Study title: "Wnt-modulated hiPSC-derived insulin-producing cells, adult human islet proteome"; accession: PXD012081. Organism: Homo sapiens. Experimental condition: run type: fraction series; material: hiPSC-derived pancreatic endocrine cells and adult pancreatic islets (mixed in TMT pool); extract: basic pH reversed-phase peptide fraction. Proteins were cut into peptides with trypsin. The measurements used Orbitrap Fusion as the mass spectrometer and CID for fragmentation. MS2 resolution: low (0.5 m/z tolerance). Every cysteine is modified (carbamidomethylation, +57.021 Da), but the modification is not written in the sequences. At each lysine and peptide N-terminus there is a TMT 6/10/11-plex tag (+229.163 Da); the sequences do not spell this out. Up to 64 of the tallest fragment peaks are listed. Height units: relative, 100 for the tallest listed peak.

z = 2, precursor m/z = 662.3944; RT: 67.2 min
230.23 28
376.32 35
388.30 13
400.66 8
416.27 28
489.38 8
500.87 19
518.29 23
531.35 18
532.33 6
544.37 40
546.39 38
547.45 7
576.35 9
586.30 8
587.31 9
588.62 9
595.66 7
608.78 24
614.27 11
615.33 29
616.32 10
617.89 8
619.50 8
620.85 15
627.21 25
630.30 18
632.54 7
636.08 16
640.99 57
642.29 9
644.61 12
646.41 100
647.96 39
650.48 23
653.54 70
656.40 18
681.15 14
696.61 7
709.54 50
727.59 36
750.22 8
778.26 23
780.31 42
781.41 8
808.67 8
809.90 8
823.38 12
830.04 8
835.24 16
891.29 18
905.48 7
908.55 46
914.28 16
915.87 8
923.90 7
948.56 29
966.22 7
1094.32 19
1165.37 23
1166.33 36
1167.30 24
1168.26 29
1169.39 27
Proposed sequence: WQAYGLK, almost certain
PTMs: only the fixed ones
Precursor error: -0.8 ppm
Backbone bonds with an ion: 6 of 6
Source protein: Nucleic acid dioxygenase ALKBH1 (ALKBH1, Q13686)
Protein's organism: Homo sapiens
Stretches of unproven order: none
Annotation: 653.54 precursor-H2O++ | 709.54 y4+ | 908.55 y6+ | 780.31 y5+ | 544.37 b2+ | 546.39 y3+ | 376.32 y1+ | 615.33 b3+ | 948.56 b6+ | 416.27 b1+ | 388.30 a1+ | 616.32 b3+ iso1 | 587.31 a3+ | 489.38 y2+ | 781.41 y5+ iso1 | 547.45 y3+ iso1